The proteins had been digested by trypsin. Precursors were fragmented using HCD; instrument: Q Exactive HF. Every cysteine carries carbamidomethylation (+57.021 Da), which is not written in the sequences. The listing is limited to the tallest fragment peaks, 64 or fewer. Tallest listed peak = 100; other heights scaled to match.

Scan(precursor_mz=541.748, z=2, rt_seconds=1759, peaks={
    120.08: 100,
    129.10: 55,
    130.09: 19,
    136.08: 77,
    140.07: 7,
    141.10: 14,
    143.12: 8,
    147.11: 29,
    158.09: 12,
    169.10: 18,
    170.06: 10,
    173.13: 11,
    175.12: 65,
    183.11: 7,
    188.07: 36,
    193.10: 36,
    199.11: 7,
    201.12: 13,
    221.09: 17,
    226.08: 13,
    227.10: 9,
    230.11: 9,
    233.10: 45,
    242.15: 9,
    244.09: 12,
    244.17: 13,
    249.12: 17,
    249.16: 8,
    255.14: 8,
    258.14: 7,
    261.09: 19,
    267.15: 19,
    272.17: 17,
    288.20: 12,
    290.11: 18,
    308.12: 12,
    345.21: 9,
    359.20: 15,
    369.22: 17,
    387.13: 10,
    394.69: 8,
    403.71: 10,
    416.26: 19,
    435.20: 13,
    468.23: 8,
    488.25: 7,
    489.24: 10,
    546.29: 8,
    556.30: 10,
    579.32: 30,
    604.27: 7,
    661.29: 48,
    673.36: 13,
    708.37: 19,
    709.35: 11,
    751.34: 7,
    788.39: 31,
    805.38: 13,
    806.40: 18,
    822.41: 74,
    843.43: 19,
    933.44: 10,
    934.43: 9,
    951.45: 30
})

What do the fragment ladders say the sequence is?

The precursor's neutral mass is 1081.481 Da, given m/z 541.748 and charge 2+.

The y ladder begins at 19.018 (water plus a proton) and is read from the C-terminus:
y1 175.12: +156.10 = R
y2 288.20: +113.08 = L/I
y3 416.26: +128.06 = Q
y4 579.32: +163.06 = Y
y5 708.37: +129.05 = E
y6 822.41: +114.04 = N
y7 951.45: +129.04 = E
Delta (MH+ - last y): 131.04 = M

The peptide matched here is MENEYQLR; its mass is calculated as 1081.486 Da. The ladders do not distinguish L from I.

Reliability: 99%
Peaks accounted for: y1+ +R (175.12); y2+ +L (288.20); y3+ +Q (416.26); y4+ +Y (579.32); y5+ +E (708.37); y6+ +N (822.41); y7+ +E (951.45); b2+ +ME (261.09); y1-NH3+ (158.09); y6-NH3+ (805.38); y7-H2O+ (933.44); y7-NH3+ (934.43); a2+ (233.10); immonium Y (136.08)